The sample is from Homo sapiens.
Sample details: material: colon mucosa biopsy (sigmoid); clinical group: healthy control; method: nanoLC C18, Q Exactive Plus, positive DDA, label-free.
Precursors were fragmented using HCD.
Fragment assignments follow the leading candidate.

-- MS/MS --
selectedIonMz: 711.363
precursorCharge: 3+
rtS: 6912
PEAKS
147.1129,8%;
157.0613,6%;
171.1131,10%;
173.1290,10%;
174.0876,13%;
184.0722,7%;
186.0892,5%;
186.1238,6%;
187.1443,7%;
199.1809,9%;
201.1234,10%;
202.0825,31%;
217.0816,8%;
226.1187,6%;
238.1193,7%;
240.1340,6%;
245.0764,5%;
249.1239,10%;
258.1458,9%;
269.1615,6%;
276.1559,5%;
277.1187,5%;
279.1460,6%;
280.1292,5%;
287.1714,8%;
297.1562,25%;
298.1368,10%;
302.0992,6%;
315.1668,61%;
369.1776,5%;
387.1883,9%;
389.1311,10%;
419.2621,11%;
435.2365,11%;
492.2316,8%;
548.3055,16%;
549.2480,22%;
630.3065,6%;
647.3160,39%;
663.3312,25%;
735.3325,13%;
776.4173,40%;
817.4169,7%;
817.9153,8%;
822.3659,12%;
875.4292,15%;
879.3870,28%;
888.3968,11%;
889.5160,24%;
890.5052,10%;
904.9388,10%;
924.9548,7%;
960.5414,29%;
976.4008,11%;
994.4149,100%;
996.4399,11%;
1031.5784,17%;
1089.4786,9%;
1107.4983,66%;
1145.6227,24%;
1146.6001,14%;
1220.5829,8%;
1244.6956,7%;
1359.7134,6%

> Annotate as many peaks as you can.
776.4173 y7, 960.5414 y9, 663.3312 y6, 1145.6227 y11, 1031.5784 y10, 548.3055 y5, 419.2621 y4, 888.3968 b9, 389.1311 internal SGED, 171.1131 b2, 258.1458 internal GLS, 387.1883 internal GLSE, 147.1129 y1, 924.9548 y18++, 1244.6956 y12, 302.0992 internal GED, 240.1340 internal GLS-H2O, 1359.7134 y13

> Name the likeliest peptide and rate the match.
LGLSESGEDVNAAILDESGKK (very strong)

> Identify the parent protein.
Protein disulfide-isomerase A4 (PDIA4, P13667), residues 465 to 485.

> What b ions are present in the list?
b2 and b9.

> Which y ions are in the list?
y1, y4, y5, y6, y7, y9, y10, y11, y12, y13 and y18.